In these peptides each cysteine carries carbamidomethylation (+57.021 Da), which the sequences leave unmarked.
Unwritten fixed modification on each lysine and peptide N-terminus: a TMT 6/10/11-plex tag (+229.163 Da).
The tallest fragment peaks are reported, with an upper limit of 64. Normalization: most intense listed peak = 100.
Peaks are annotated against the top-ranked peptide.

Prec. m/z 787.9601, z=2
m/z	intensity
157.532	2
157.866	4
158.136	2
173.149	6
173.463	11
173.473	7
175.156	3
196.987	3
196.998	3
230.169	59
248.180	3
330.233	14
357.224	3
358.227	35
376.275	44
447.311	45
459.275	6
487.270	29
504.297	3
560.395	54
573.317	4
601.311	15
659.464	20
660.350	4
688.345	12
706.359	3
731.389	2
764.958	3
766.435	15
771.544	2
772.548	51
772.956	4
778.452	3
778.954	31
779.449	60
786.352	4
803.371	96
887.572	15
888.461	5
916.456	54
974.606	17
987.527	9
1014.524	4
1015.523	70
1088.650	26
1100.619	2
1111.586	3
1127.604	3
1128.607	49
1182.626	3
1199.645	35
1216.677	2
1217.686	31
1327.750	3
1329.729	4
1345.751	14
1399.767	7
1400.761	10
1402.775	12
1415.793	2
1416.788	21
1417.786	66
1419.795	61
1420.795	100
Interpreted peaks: y1 (376.275); y2 (447.311); y3 (560.395); y4 (659.464); y5 (772.548); y6 (887.572); y7 (974.606); y8 (1088.650); y9 (1217.686); b1 (358.227); b2 (487.270); b3 (601.311); b4 (688.345); b5 (803.371); b6 (916.456); b7 (1015.523); b8 (1128.607); b9 (1199.645); b5-NH3 (786.352); b8-NH3 (1111.586); b9-NH3 (1182.626); a1 (330.233); a2 (459.275); a3 (573.317); a4 (660.350); a6 (888.461); a7 (987.527); a8 (1100.619); precursor-H2O++ (778.954); precursor-NH3++ (779.449); cleaved tag (230.169)
Possible sequences:
- QENSDLVLAK, firm, 99%
Mods: only the fixed ones
Calculated monoisotopic mass: 1573.9081 Da
Precursor mass error: -1.6 ppm
Bond coverage: 9 of 9
Protein: S-methyl-5'-thioadenosine phosphorylase (CTHT_0044080, G0S904)
Organism: Chaetomium thermophilum
Precursor neutral mass: 1573.906 Da
Order not fixed by the main ion series: none

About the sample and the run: Material from Thermochaetoides thermophila was analysed. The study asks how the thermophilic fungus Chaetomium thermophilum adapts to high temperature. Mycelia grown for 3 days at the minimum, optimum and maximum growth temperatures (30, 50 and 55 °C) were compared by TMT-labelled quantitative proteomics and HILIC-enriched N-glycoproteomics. Conditions of this sample: strain: CGMCC 3.17990; material: mycelium; medium: CCM medium; time: 3 days growth; temperature: 30, 50 and 55 °C mixed in one TMT set; fraction: 12. Peptides were generated by digestion with trypsin. Note that the data were acquired on Q Exactive Plus with HCD fragmentation.